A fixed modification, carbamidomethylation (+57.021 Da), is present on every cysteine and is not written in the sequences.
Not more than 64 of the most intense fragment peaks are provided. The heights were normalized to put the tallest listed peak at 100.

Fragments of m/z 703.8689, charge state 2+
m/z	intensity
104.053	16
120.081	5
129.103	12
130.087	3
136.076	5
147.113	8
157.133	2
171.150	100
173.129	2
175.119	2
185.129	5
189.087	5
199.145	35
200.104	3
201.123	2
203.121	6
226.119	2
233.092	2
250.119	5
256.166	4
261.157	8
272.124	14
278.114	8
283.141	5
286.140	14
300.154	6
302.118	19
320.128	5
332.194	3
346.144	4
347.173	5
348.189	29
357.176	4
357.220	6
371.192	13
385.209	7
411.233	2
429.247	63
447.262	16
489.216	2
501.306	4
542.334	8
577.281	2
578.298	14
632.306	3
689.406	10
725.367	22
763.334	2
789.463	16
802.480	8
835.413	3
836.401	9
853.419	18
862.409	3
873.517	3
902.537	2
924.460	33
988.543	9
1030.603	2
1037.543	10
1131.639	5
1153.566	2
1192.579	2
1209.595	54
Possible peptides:
1) STMVDAIFIPGGAK (prob. 0.99)
Mods: none | Elemental formula: C63H103N15O19S | Mass error: -3.0 ppm | Explained intensity: 30% | Bonds covered: 10 of 13 | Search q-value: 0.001 | Precursor neutral mass: 1405.723 Da | Order taken from the database: S1-T2, G11-A13
Fragment assignments: {"104.053": "imm. M", "120.081": "imm. F", "129.103": "y1-H2O+", "130.087": "y1-NH3+", "147.113": "y1+", "189.087": "b2+", "201.123": "y2-NH3+", "283.141": "internal-PGGA", "286.140": "internal-VDA", "300.154": "internal-DAI", "302.118": "b3-H2O+", "320.128": "b3+", "332.194": "y4+", "346.144": "internal-MVD", "429.247": "y5+", "542.334": "y6+", "689.406": "y7+", "802.480": "y8+", "873.517": "y9+", "988.543": "y10+"}

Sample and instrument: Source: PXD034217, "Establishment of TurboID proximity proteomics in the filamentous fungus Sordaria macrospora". The sample is from Sordaria macrospora. Mycelium ground in liquid nitrogen, lysed, SDS-denatured; biotinylated proteins enriched on Strep-Tactin Sepharose, short SDS-PAGE, in-gel trypsin digest, C18 StageTips; nanoLC C18 50 cm, Q Exactive HF, HCD, label-free quantification (MaxQuant). Enzymatic digestion was performed using trypsin. The instrument was Q Exactive HF. Multiply charged fragments may be listed at their singly charged m/z, since the data were charge-deconvoluted.